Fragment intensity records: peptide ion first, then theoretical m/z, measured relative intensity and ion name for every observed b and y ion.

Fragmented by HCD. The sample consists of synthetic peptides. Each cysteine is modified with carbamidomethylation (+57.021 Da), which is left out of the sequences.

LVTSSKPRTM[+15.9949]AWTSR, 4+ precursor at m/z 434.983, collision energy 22
m=213.160 h=8 "b2"
m=262.151 h=1 "y2"
m=363.199 h=7 "y3"
m=446.231 h=1 "y11+++"
m=475.242 h=5 "y12+++"
m=508.924 h=100 "y13+++"
m=541.947 h=50 "y14+++"
m=549.278 h=1 "y4"
m=561.280 h=13 "y9++"
m=594.824 h=3 "b11++"
m=668.843 h=4 "y11++"
m=712.359 h=4 "y12++"

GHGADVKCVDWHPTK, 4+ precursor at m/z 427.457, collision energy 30
m=147.113 h=22 "y1"
m=173.110 h=6 "y3++"
m=195.088 h=88 "b2"
m=241.640 h=9 "y4++"
m=248.160 h=25 "y2"
m=252.109 h=15 "b3"
m=323.146 h=10 "b4"
m=334.679 h=45 "y5++"
m=345.213 h=100 "y3"
m=348.164 h=1 "y8+++"
m=390.862 h=12 "y9+++"
m=392.193 h=5 "y6++"
m=413.187 h=7 "b8++"
m=423.885 h=31 "y10+++"
m=438.173 h=76 "b5"
m=441.727 h=7 "y7++"
m=454.872 h=2 "b12+++"
m=462.721 h=2 "b9++"
m=482.272 h=14 "y4"
m=485.906 h=3 "y12+++"
m=504.914 h=6 "y13+++"
m=520.235 h=13 "b10++"
m=521.742 h=29 "y8++"
m=537.242 h=26 "b6"
m=585.790 h=18 "y9++"
m=635.324 h=3 "y10++"
m=665.337 h=4 "b7"
m=668.352 h=10 "y5"
m=681.804 h=1 "b12++"
m=692.838 h=4 "y11++"
m=783.378 h=25 "y6"
m=882.447 h=6 "y7"
m=1042.477 h=5 "y8"

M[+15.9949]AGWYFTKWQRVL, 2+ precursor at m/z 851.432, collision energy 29
m=219.080 h=63 "b2"
m=231.170 h=2 "y2"
m=276.101 h=35 "b3"
m=387.271 h=21 "y3"
m=462.181 h=30 "b4"
m=465.780 h=2 "y7++"
m=515.330 h=34 "y4"
m=539.314 h=4 "y8++"
m=620.846 h=24 "y9++"
m=625.244 h=20 "b5"
m=701.409 h=77 "y5"
m=713.885 h=14 "y10++"
m=736.351 h=26 "b11++"
m=742.396 h=50 "y11++"
m=772.312 h=5 "b6"
m=777.914 h=15 "y12++"
m=785.885 h=18 "b12++"
m=829.504 h=41 "y6"
m=873.360 h=4 "b7"
m=930.552 h=66 "y7"
m=1001.455 h=4 "b8"
m=1077.620 h=100 "y8"
m=1187.534 h=5 "b9"
m=1240.684 h=100 "y9"
m=1315.593 h=2 "b10"
m=1426.763 h=19 "y10"
m=1483.784 h=30 "y11"
m=1554.822 h=6 "y12"

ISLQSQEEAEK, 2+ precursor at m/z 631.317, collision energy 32
m=147.113 h=9 "y1"
m=201.123 h=41 "b2"
m=276.155 h=5 "y2"
m=314.207 h=2 "b3"
m=347.193 h=15 "y3"
m=442.266 h=3 "b4"
m=474.717 h=5 "y8++"
m=476.235 h=14 "y4"
m=531.259 h=7 "y9++"
m=574.775 h=1 "y10++"
m=605.278 h=17 "y5"
m=733.336 h=12 "y6"
m=820.368 h=100 "y7"
m=948.427 h=41 "y8"
m=1061.511 h=29 "y9"
m=1148.543 h=41 "y10"

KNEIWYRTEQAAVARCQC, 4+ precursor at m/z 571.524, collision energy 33
m=179.048 h=65 "y1"
m=243.145 h=5 "b2"
m=307.107 h=2 "y2"
m=336.179 h=3 "b5++"
m=372.188 h=9 "b3"
m=397.176 h=6 "y6++"
m=432.694 h=2 "y7++"
m=450.226 h=3 "b10+++"
m=467.138 h=5 "y3"
m=473.905 h=1 "b11+++"
m=485.272 h=11 "b4"
m=495.761 h=3 "b7++"
m=546.285 h=2 "b8++"
m=606.320 h=6 "b15+++"
m=610.807 h=45 "b9++"
m=623.239 h=25 "y4"
m=659.664 h=3 "b16+++"
m=671.351 h=9 "b5"
m=674.836 h=72 "b10++"
m=694.276 h=100 "y5"
m=702.350 h=18 "b17+++"
m=710.354 h=74 "b11++"
m=725.338 h=1 "y12++"
m=745.873 h=35 "b12++"
m=793.344 h=70 "y6"
m=864.381 h=21 "y7"
m=935.419 h=8 "y8"
m=988.992 h=3 "b16++"
m=1220.606 h=5 "b9"

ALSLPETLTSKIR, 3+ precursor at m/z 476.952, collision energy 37
m=175.119 h=20 "y1"
m=185.128 h=37 "b2"
m=252.169 h=1 "y4++"
m=272.160 h=15 "b3"
m=288.203 h=6 "y2"
m=302.692 h=3 "y5++"
m=359.235 h=3 "y6++"
m=409.758 h=10 "y7++"
m=416.298 h=8 "y3"
m=474.280 h=8 "y8++"
m=503.330 h=28 "y4"
m=522.806 h=81 "y9++"
m=579.348 h=3 "y10++"
m=604.378 h=64 "y5"
m=717.462 h=36 "y6"
m=818.509 h=100 "y7"
m=947.552 h=48 "y8"
m=1044.605 h=46 "y9"

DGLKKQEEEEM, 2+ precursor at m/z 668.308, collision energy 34
m=150.058 h=97 "y1"
m=173.056 h=15 "b2"
m=279.101 h=25 "y2"
m=286.140 h=15 "b3"
m=335.698 h=6 "b6++"
m=400.219 h=10 "b7++"
m=408.144 h=7 "y3"
m=414.235 h=14 "b4"
m=464.740 h=31 "b8++"
m=525.742 h=11 "y8++"
m=529.262 h=62 "b9++"
m=537.186 h=4 "y4"
m=542.330 h=20 "b5"
m=582.284 h=8 "y9++"
m=593.783 h=100 "b10++"
m=610.795 h=37 "y10++"
m=670.388 h=27 "b6"
m=799.431 h=28 "b7"
m=922.382 h=27 "y7"
m=928.473 h=32 "b8"
m=1050.477 h=15 "y8"
m=1057.516 h=31 "b9"
m=1186.559 h=11 "b10"

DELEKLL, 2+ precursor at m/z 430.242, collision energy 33
m=132.102 h=38 "y1"
m=245.077 h=100 "b2"
m=245.186 h=18 "y2"
m=358.161 h=15 "b3"
m=373.281 h=49 "y3"
m=487.203 h=8 "b4"
m=502.324 h=40 "y4"
m=615.298 h=4 "b5"
m=615.408 h=31 "y5"
m=728.383 h=9 "b6"

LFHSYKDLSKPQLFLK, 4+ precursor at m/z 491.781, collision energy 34
m=147.113 h=58 "y1"
m=204.136 h=3 "y3++"
m=260.197 h=22 "y2"
m=261.160 h=16 "b2"
m=373.234 h=26 "y6++"
m=398.219 h=19 "b3"
m=407.265 h=14 "y3"
m=437.281 h=10 "y7++"
m=439.603 h=3 "y11+++"
m=446.222 h=6 "b7++"
m=480.797 h=7 "y8++"
m=485.251 h=9 "b4"
m=502.764 h=3 "b8++"
m=520.349 h=13 "y4"
m=522.968 h=4 "y13+++"
m=537.340 h=16 "y9++"
m=568.654 h=49 "y14+++"
m=594.853 h=25 "y10++"
m=606.670 h=2 "b15+++"
m=610.327 h=5 "b10++"
m=617.677 h=23 "y15+++"
m=648.314 h=3 "b5"
m=648.408 h=8 "y5"
m=658.900 h=11 "y11++"
m=722.883 h=16 "b12++"
m=740.432 h=7 "y12++"
m=745.461 h=100 "y6"
m=779.425 h=10 "b13++"
m=783.948 h=25 "y13++"
m=852.959 h=5 "b14++"
m=873.556 h=8 "y7"
m=891.436 h=4 "b7"
m=960.588 h=15 "y8"
m=1073.672 h=3 "y9"
m=1188.699 h=5 "y10"

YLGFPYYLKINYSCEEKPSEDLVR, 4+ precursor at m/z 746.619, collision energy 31
m=175.119 h=9 "y1"
m=274.187 h=1 "y2"
m=277.155 h=44 "b2"
m=334.176 h=38 "b3"
m=387.271 h=16 "y3"
m=408.217 h=5 "y7++"
m=472.264 h=9 "y8++"
m=481.245 h=2 "b4"
m=502.298 h=4 "y4"
m=536.785 h=3 "y9++"
m=631.341 h=2 "y5"
m=656.323 h=3 "y16+++"
m=681.322 h=4 "y11++"
m=718.373 h=6 "y6"
m=724.838 h=9 "y12++"
m=741.361 h=4 "b6"
m=748.372 h=9 "y18+++"
m=802.726 h=6 "y19+++"
m=806.370 h=7 "y13++"
m=815.426 h=100 "y7"
m=835.077 h=72 "y20+++"
m=863.391 h=20 "y14++"
m=884.100 h=4 "y21+++"
m=903.107 h=23 "y22+++"
m=904.096 h=15 "b22+++"
m=919.933 h=28 "y15++"
m=940.802 h=2 "y23+++"
m=943.521 h=11 "y8"
m=983.981 h=32 "y16++"
m=1040.523 h=22 "y17++"
m=1072.563 h=7 "y9"
m=1122.054 h=19 "y18++"
m=1201.606 h=5 "y10"
m=1203.586 h=8 "y19++"
m=1252.112 h=11 "y20++"
m=1361.637 h=4 "y11"
m=1448.669 h=6 "y12"
m=1611.732 h=1 "y13"
m=1725.775 h=3 "y14"

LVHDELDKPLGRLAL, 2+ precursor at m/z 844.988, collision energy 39
m=132.102 h=1 "y1"
m=203.139 h=1 "y2"
m=213.160 h=2 "b2"
m=350.219 h=29 "b3"
m=434.292 h=2 "y8++"
m=465.246 h=12 "b4"
m=472.324 h=3 "y4"
m=529.346 h=12 "y5"
m=594.288 h=11 "b5"
m=642.430 h=6 "y6"
m=670.383 h=2 "y12++"
m=707.372 h=2 "b6"
m=738.912 h=14 "y13++"
m=739.482 h=76 "y7"
m=822.399 h=3 "b7"
m=867.577 h=100 "y8"
m=982.604 h=25 "y9"
m=1095.688 h=14 "y10"
m=1224.731 h=23 "y11"
m=1339.758 h=31 "y12"
m=1476.817 h=8 "y13"

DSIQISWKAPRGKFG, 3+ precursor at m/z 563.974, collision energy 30
m=203.066 h=21 "b2"
m=223.108 h=7 "y2"
m=316.150 h=11 "b3"
m=331.193 h=3 "y6++"
m=366.711 h=8 "y7++"
m=430.759 h=11 "y8++"
m=444.209 h=14 "b4"
m=523.798 h=18 "y9++"
m=557.293 h=3 "b5"
m=567.314 h=85 "y10++"
m=623.856 h=92 "y11++"
m=641.849 h=4 "b11++"
m=661.378 h=21 "y6"
m=670.359 h=3 "b12++"
m=687.886 h=100 "y12++"
m=732.415 h=30 "y7"
m=734.407 h=8 "b13++"
m=744.428 h=34 "y13++"
m=787.944 h=3 "y14++"
m=860.510 h=13 "y8"
m=1046.589 h=3 "y9"
m=1133.621 h=7 "y10"

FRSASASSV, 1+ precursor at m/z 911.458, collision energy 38
m=205.118 h=25 "y2"
m=292.150 h=17 "y3"
m=304.177 h=100 "b2"
m=391.209 h=19 "b3"
m=462.246 h=14 "b4"
m=549.278 h=17 "b5"
m=707.347 h=11 "b7"
m=764.390 h=25 "y8"
m=794.379 h=56 "b8"